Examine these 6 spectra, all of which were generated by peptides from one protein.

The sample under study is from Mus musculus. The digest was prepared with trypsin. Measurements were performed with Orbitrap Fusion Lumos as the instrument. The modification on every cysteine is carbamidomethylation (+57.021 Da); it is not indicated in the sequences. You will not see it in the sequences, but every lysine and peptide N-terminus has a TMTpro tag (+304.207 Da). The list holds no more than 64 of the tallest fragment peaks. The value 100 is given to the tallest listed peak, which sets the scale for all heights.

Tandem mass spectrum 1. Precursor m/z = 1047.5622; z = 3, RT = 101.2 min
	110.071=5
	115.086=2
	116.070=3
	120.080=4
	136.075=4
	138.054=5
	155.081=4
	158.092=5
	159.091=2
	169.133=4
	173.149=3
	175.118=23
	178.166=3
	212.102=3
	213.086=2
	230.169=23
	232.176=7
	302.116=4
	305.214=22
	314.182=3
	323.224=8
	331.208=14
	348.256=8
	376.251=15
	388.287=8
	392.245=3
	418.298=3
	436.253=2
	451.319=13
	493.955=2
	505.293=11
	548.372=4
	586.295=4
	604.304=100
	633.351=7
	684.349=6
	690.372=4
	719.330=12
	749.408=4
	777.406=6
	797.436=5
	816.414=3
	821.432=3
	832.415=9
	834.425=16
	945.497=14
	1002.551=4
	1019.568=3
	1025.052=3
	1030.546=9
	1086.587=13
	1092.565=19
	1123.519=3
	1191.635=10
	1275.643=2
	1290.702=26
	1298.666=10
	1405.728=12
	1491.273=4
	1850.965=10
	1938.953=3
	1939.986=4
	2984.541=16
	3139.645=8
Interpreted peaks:
120.080 imm F
155.081 internal GP
158.092 y(1)-NH3
175.118 y(1)
305.214 intact tag
314.182 y(3)-NH3
331.208 y(3)
348.256 a(1)
376.251 b(1)
505.293 b(2)
586.295 y(6)-H2O
604.304 y(6)
633.351 b(3)
690.372 b(4)
719.330 y(7)
749.408 a(5)
777.406 b(5)
816.414 b(6)-H2O
832.415 y(8)
834.425 b(6)
945.497 y(9)
1002.551 a(8)
1025.052 b(15)^2
1030.546 b(8)
1092.565 y(10)
1191.635 y(11)
1290.702 y(12)
1405.728 y(13)
1850.965 b(13)
ID: AEQGSGPVSGEKDVVFLIDGSEGVR [firm]

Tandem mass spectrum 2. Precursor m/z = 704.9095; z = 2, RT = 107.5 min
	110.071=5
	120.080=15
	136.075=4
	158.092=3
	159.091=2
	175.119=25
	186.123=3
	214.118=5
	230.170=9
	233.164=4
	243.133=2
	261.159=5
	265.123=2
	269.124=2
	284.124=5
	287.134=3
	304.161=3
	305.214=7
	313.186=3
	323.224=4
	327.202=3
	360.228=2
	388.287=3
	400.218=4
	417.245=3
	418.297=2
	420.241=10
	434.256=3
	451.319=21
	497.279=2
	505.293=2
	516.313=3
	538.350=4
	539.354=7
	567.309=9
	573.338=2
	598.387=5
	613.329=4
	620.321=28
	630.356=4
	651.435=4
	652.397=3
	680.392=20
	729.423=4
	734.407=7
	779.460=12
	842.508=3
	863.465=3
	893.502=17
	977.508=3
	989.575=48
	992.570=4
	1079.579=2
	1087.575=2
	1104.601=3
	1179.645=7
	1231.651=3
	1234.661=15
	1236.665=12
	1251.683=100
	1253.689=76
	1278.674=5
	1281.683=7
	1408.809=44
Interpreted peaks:
120.080 imm F
158.092 y(1)-NH3
175.119 y(1)
287.134 y(2)-NH3
304.161 y(2)
305.214 intact tag
313.186 internal VNV
327.202 internal LVN
360.228 internal FLV
400.218 y(3)-NH3
417.245 y(3)
420.241 b(1)
516.313 y(4)
567.309 b(2)
613.329 y(5)-NH3
630.356 y(5)
652.397 a(3)
680.392 b(3)
729.423 y(6)
779.460 b(4)
842.508 y(7)
893.502 b(5)
989.575 y(8)
992.570 b(6)
1408.809 precursor
ID: DFLVNVLER [firm]

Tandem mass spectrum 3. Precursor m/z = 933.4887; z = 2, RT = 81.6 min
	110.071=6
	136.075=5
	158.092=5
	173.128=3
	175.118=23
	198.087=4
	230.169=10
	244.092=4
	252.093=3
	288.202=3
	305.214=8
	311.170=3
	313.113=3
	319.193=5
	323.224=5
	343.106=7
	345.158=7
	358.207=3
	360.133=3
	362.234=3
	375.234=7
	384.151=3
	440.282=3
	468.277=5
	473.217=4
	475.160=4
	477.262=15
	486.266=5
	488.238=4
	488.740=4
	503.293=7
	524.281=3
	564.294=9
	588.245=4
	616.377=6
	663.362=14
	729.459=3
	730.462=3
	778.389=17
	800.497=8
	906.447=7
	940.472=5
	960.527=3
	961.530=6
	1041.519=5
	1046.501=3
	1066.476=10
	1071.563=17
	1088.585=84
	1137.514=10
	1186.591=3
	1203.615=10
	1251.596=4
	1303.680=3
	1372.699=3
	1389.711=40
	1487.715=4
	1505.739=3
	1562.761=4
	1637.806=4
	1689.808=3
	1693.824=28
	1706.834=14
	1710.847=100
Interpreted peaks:
158.092 y(1)-NH3
175.118 y(1)
244.092 internal DQ
288.202 y(2)
305.214 intact tag
345.158 internal CAL
358.207 y(3)-NH3
360.133 internal QCA
362.234 b(1)
375.234 y(3)
473.217 internal QCAL
475.160 internal DQCA
477.262 b(2)
486.266 y(4)-NH3
503.293 y(4)
564.294 b(3)
616.377 y(5)
663.362 b(4)
729.459 y(6)
778.389 b(5)
800.497 y(7)
906.447 b(6)
960.527 y(8)
1066.476 b(7)
1071.563 y(9)-NH3
1088.585 y(9)
1137.514 b(8)
1186.591 y(10)-NH3
1203.615 y(10)
1389.711 y(12)
1487.715 y(13)-NH3
ID: GDSVDQCALIQSIR [firm]

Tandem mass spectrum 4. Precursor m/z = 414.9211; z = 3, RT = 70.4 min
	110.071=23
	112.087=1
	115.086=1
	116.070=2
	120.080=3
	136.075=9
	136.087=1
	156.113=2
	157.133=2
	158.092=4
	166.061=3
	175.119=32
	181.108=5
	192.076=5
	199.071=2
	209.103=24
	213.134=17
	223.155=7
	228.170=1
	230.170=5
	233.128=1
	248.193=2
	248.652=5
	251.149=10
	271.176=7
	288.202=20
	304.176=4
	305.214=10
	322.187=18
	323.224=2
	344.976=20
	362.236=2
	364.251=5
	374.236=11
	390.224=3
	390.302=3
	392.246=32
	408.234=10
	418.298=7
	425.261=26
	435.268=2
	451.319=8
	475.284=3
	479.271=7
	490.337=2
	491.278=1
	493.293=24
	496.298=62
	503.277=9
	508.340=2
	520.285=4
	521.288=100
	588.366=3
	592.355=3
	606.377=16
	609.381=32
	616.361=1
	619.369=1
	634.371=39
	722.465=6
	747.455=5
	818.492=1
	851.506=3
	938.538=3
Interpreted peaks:
110.071 imm H
112.087 imm R-NH3
158.092 y(1)-NH3
175.119 y(1)
181.108 internal AH-CO
209.103 internal AH
213.134 y(3)^2
223.155 internal HL-CO
248.652 y(4)^2
251.149 internal HL
271.176 y(2)-NH3
288.202 y(2)
305.214 intact tag
322.187 internal LAH
364.251 a(1)
392.246 b(1)
408.234 y(3)-NH3
425.261 y(3)
435.268 internal LLAH
479.271 y(4)-NH3
493.293 a(2)
496.298 y(4)
503.277 b(2)-H2O
521.288 b(2)
592.355 y(5)-NH3
606.377 a(3)
609.381 y(5)
616.361 b(3)-H2O
634.371 b(3)
722.465 y(6)
747.455 b(4)
818.492 b(5)
851.506 y(7)
ID: SELLAHLR [firm]

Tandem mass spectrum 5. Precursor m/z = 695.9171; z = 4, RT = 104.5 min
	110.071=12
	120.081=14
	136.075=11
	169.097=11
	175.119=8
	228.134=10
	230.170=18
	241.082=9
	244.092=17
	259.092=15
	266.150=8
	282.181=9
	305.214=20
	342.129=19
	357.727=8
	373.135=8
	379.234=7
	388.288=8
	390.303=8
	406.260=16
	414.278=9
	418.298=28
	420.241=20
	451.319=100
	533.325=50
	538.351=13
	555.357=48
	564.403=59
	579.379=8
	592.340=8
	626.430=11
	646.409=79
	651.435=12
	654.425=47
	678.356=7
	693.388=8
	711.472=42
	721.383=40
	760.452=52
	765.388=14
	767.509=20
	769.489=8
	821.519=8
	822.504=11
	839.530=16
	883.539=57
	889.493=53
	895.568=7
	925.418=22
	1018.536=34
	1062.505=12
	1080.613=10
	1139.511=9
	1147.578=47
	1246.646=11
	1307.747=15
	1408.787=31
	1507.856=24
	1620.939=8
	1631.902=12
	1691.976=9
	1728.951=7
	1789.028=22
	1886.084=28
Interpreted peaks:
110.071 imm H
175.119 y(1)
266.150 internal PPA
282.181 internal PAI
305.214 intact tag
379.234 internal PPAI
414.278 a(1)
555.357 b(2)
626.430 a(3)
654.425 b(3)
767.509 b(4)
895.568 b(5)
1080.613 y(6)
1307.747 y(8)
1408.787 y(9)
1507.856 y(10)
1620.939 y(11)
1691.976 y(12)
1789.028 y(13)
1886.084 y(14)
ID: HIVLQPPAIVTQVMEVNKR [firm]

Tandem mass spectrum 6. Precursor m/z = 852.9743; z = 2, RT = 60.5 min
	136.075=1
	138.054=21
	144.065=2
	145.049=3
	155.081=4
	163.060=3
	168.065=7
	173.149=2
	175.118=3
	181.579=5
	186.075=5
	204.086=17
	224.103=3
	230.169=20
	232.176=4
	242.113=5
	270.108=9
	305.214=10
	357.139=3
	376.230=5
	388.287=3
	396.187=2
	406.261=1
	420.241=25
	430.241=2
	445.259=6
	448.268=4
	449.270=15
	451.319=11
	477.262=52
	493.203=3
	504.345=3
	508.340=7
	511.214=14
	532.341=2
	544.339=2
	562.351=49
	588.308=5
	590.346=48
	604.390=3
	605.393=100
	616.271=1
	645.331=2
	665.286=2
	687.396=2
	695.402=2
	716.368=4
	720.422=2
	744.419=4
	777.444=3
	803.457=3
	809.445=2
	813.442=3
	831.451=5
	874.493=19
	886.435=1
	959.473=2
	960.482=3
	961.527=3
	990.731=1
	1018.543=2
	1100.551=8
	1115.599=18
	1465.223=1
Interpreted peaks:
155.081 internal PG
224.103 internal PGS-H2O
242.113 internal PGS
270.108 internal PGD
305.214 intact tag
357.139 internal SPGD
396.187 internal PGSPG
420.241 b(1)
449.270 a(2)
451.319 y(1)
477.262 b(2)
508.340 y(2)
511.214 internal PGSPGD
562.351 a(3)
590.346 b(3)
605.393 y(3)
687.396 b(4)
720.422 y(4)
744.419 b(5)
777.444 y(5)
803.457 a(6)
813.442 b(6)-H2O
831.451 b(6)
874.493 y(6)
961.527 y(7)
1018.543 y(8)
1100.551 b(9)
1115.599 y(9)
ID: DGIPGSPGDPGK [firm]

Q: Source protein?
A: Collagen alpha-3(VI) chain (Col6a3, E9PWQ3).